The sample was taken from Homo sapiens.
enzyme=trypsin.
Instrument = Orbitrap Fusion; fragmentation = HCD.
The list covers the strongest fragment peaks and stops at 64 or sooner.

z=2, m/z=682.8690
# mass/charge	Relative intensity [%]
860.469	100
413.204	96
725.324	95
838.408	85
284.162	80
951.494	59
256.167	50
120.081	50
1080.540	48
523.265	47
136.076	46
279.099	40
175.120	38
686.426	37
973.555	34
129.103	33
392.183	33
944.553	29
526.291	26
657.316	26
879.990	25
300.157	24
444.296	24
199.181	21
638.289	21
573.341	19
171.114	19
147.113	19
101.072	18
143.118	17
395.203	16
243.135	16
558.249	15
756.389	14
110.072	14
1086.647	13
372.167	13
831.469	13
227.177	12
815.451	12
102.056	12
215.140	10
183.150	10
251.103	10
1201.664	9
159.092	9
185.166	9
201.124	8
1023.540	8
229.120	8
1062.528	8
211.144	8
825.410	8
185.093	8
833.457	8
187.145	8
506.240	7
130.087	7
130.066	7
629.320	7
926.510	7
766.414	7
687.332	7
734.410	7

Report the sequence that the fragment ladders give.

The precursor is at m/z 682.8690, its charge is 2+, and its neutral mass is 1363.723 Da.

y ladder as read from the C-terminus, with water plus a proton (19.018) as the base:
y1 175.120: +156.102 = R
y? 444.296: +269.176 = a gap, perhaps L/I + R
y? 573.341: +129.045 = E
y? 686.426: +113.085 = L/I
y? 860.469: +174.043 = a gap that this step does not resolve
y? 973.555: +113.086 = L/I
y? 1086.647: +113.092 = L/I
y? 1201.664: +115.017 = D
MH+ exceeds the last y ion by 163.07, corresponding to Y

b series | from N-terminus | start H+ (1.007):
b2 279.099: +278.092 = a gap, perhaps D + Y, or F + M, or M + M(+15.99)
b3 392.183: +113.084 = L/I

So far the sequence reads YDLL{174.043}LE{269.176}R, with masses in place of the unread parts. L is written for L/I.

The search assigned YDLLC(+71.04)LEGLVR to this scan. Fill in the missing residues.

174.043: C(+71.04), 174.046 by calculation
269.176: GLV, 269.174 by calculation
The whole peptide comes to 1363.717 Da, against 1363.723 measured.

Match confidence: fairly confident
Assignments: 860.469 [y7], 136.076 [imm(Y)], 279.099 [b2], 175.120 [y1], 686.426 [y6], 973.555 [y8], 392.183 [b3], 300.157 [internal LEG], 444.296 [y4], 573.341 [y5], 1086.647 [y9], 102.056 [imm(E)], 251.103 [a2], 1201.664 [y10]